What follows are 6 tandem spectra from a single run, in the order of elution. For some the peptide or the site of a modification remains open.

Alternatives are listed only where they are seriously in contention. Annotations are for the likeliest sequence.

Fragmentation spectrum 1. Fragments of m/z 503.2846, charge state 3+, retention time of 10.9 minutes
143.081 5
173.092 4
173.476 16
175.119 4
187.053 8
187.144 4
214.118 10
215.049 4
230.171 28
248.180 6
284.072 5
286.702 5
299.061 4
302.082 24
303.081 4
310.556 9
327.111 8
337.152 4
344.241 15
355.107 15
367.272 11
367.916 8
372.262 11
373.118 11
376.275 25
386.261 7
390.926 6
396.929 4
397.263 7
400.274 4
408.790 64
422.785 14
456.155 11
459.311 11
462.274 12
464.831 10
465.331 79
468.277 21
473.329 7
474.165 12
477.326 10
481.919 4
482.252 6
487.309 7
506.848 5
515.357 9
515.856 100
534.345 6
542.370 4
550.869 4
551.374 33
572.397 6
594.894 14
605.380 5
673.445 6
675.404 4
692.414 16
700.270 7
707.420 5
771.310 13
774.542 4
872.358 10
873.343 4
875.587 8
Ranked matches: no confident match

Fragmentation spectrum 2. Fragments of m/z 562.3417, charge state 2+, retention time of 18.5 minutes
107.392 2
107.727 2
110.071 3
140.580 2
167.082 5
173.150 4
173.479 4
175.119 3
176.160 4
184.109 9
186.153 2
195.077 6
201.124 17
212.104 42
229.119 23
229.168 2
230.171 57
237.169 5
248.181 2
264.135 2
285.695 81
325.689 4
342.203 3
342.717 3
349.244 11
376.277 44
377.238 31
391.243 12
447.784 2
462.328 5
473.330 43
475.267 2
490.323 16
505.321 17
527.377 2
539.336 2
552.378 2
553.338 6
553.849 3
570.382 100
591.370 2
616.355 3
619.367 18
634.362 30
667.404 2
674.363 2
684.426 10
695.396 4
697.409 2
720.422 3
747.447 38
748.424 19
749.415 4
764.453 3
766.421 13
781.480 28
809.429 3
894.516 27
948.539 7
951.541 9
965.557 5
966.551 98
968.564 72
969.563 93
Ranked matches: none found

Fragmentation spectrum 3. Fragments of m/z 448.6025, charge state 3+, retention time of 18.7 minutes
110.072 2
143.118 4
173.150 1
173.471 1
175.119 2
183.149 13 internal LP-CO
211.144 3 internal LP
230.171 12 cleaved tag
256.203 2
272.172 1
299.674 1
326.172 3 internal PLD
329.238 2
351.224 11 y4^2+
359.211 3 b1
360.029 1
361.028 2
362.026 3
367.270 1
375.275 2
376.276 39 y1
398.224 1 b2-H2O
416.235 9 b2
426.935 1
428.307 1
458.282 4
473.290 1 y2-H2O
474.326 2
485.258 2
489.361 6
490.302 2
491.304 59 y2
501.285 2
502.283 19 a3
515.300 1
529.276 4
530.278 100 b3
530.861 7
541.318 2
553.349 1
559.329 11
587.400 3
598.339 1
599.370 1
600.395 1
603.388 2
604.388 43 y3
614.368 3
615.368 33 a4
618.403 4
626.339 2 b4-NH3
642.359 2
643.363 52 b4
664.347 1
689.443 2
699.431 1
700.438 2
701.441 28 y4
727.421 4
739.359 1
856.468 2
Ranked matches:
- (+229.16)-EGNLPLDK(+229.16) (strong)

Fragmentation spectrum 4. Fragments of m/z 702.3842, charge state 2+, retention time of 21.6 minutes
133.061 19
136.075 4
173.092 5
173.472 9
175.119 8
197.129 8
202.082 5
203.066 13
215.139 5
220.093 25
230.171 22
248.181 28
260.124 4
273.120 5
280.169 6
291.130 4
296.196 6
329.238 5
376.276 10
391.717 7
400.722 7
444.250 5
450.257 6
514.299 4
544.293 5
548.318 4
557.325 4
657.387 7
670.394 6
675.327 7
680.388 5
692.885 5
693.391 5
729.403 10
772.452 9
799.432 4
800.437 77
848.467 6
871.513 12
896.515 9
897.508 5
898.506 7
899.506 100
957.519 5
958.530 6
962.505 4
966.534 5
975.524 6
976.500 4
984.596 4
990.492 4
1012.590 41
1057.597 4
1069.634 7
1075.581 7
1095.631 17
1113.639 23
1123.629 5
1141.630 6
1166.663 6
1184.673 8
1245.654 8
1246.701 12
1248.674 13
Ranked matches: unknown

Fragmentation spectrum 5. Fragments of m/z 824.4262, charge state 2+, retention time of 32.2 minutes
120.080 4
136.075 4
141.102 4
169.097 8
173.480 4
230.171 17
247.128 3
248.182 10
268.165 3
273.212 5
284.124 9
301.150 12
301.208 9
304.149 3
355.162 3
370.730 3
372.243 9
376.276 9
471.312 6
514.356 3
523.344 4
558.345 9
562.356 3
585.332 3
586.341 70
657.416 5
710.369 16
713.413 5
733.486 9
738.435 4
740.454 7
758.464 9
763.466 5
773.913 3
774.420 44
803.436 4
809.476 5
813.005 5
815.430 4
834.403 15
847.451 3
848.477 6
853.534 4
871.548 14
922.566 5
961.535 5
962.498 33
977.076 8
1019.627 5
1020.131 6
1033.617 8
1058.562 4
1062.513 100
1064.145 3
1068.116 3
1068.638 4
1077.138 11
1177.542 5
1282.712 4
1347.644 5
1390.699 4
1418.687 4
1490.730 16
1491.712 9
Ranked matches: no reliable match

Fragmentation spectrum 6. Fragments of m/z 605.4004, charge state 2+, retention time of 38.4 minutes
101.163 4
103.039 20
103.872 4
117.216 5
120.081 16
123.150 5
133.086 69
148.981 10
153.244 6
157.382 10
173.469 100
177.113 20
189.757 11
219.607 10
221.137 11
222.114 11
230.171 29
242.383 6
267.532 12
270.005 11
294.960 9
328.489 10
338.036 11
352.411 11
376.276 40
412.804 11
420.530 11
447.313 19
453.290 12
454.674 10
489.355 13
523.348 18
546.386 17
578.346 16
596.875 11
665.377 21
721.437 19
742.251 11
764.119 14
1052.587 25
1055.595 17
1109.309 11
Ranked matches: unidentified

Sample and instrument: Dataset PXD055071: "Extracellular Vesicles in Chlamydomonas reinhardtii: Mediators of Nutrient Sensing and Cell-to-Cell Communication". The specimen is from Chlamydomonas reinhardtii. Proteins were subjected to digestion with trypsin. Instrument: Orbitrap Fusion (fragmentation by HCD).